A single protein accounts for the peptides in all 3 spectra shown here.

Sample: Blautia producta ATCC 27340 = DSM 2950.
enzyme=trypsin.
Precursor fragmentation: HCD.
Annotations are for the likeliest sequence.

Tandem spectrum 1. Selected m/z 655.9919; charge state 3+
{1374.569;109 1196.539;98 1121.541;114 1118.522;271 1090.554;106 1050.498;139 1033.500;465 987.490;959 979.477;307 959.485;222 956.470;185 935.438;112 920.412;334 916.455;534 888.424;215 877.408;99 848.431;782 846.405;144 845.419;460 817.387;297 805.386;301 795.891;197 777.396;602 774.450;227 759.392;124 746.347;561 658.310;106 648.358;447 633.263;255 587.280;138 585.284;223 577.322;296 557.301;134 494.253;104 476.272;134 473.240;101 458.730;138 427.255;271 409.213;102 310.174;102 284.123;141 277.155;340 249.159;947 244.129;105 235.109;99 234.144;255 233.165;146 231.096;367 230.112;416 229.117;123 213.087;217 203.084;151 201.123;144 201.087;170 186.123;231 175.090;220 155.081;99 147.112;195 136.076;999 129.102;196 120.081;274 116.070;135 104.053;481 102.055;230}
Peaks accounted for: imm(E) = 102.055, imm(M) = 104.053, y1-H2O = 129.102, y1 = 147.112, internal AM-CO = 175.090, internal AE = 201.087, internal LS = 201.123, internal AM = 203.084, internal TE-H2O = 213.087, internal TE = 231.096, y2 = 234.144, b8++ = 458.730, y4 = 476.272, b9++ = 494.253, y5 = 577.322, b5 = 633.263, y6 = 648.358, b6 = 746.347, y7-H2O = 759.392, y7 = 777.396, b7 = 845.419, y8 = 848.431, b8 = 916.455, y9 = 979.477, b9 = 987.490, y10-NH3 = 1033.500, y10 = 1050.498, b10 = 1118.522, y11 = 1121.541
Plausible peptides: {"MN[Deamidated]RTELVAAMAEATELSK": 0.95}

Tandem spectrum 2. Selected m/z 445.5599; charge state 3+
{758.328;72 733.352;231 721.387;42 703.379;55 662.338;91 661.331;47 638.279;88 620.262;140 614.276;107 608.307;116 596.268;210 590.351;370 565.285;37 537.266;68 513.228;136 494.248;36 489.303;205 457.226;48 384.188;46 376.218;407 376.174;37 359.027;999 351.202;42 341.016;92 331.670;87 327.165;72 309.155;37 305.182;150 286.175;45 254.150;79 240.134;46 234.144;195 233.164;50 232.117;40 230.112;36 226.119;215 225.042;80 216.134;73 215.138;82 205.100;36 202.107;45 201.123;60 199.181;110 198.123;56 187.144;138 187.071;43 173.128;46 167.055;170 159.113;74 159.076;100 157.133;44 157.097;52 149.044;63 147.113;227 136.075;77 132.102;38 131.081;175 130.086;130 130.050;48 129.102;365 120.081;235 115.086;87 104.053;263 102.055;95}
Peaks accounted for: imm(E) = 102.055, imm(M) = 104.053, y1-H2O = 129.102, y1-NH3 = 130.086, y1 = 147.113, a2 = 198.123, y2-H2O = 216.134, b2 = 226.119, internal AAS = 230.112, y2 = 234.144, internal TIA = 286.175, y3 = 305.182, b3-H2O = 309.155, b3 = 327.165, y4 = 376.218, b4 = 384.188, y5 = 489.303, b5 = 513.228, y6 = 590.351, b6-H2O = 596.268, b6 = 614.276, y7-H2O = 703.379, y7 = 721.387
Plausible peptides: {"PQTGETMTIAASK": 0.99}

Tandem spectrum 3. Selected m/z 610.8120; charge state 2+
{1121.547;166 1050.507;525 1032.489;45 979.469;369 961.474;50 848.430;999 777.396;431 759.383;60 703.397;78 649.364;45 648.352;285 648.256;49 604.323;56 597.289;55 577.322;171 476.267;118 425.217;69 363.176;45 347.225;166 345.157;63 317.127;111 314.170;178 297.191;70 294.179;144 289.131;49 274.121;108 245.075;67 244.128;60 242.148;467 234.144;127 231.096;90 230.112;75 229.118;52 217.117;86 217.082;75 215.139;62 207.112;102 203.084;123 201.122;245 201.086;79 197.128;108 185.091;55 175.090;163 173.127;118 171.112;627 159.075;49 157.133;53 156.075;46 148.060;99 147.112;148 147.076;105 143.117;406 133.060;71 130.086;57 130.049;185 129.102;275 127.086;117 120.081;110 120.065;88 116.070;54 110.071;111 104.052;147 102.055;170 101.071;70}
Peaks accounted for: imm(E) = 102.055, imm(M) = 104.052, y1-H2O = 129.102, y1-NH3 = 130.086, a2 = 143.117, y1 = 147.112, b2 = 171.112, internal LS-CO = 173.127, internal AM-CO = 175.090, internal AE = 201.086, internal LS = 201.122, internal AM = 203.084, y2-NH3 = 217.117, internal TE = 231.096, y2 = 234.144, b3 = 242.148, internal AAM = 274.121, internal AAMA = 345.157, y3 = 347.225, y4 = 476.267, y6 = 648.352, y7-H2O = 759.383, y7 = 777.396, y8 = 848.430, y9 = 979.469, y10-H2O = 1032.489, y10 = 1050.507, y11 = 1121.547
Plausible peptides: {"VAAMAEATELSK": 0.99}

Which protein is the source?
HU family DNA-binding protein (GXM18_22690, A0ABX6JHC0).

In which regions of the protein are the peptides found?
MNRTELVAAMAEATELSK (1-18), VAAMAEATELSK (7-18), PQTGETMTIAASK (63-75).

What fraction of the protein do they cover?
Together they cover 31 out of 91 residues (34%).